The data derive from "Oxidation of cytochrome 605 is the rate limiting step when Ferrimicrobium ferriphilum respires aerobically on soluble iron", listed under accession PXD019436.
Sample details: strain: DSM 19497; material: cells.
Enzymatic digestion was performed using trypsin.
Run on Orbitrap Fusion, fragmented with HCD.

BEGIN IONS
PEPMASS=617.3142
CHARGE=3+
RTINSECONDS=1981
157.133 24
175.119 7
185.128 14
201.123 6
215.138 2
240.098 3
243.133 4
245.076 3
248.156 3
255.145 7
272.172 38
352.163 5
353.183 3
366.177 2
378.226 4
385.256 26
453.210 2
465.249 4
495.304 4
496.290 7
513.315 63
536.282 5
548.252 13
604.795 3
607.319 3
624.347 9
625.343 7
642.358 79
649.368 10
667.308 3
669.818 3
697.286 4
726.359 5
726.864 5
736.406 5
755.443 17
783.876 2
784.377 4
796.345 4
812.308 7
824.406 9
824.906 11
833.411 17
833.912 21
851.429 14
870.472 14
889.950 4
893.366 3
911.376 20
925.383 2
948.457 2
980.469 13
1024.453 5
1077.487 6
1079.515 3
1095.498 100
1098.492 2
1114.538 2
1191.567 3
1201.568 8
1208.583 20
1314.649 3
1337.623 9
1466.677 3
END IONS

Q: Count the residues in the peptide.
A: Residue count: 16.

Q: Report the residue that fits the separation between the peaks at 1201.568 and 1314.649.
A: Taking the difference yields 113.081, in agreement with leucine or isoleucine (L/I), residue mass 113.084.

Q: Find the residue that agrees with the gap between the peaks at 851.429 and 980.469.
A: Peak-to-peak difference 129.040; matches glutamate (E), residue mass 129.043.

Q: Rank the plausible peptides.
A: ALVDHLSDEDLQ[+0.9840]QLPR
Probability correct: 99%

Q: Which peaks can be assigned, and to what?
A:
a_2: 157.133
y_1: 175.119
b_2: 185.128
int LS: 201.123
int LQ[+0.9840]-CO: 215.138
int LQ[+0.9840]: 243.133
int DE: 245.076
y_2-NH3: 255.145
y_2: 272.172
int VDH: 352.163
int DHL: 366.177
y_6²⁺: 378.226
y_3: 385.256
int DHLS: 453.210
int LVDH: 465.249
y_4-H2O: 495.304
y_4-NH3: 496.290
y_4: 513.315
b_5: 536.282
b_10²⁺: 548.252
b_11²⁺: 604.795
y_5: 642.358
b_6: 649.368
y_12²⁺: 726.359
y_12²⁺ iso1: 726.864
b_7: 736.406
y_6: 755.443
y_13²⁺: 783.876
y_14-H2O²⁺: 824.406
y_14-H2O²⁺ iso1: 824.906
y_14²⁺: 833.411
y_14²⁺ iso1: 833.912
b_8: 851.429
y_7: 870.472
y_15²⁺: 889.950
b_9: 980.469
b_10-H2O: 1077.487
b_10: 1095.498
y_9: 1114.538
y_10: 1201.568
b_11: 1208.583
y_11: 1314.649
b_12: 1337.623

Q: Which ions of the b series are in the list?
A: b2, b5, b6, b7, b8, b9, b10, b11 and b12.

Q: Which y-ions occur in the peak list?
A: y1, y2, y3, y4, y5, y6, y7, y9, y10, y11, y12, y13, y14 and y15.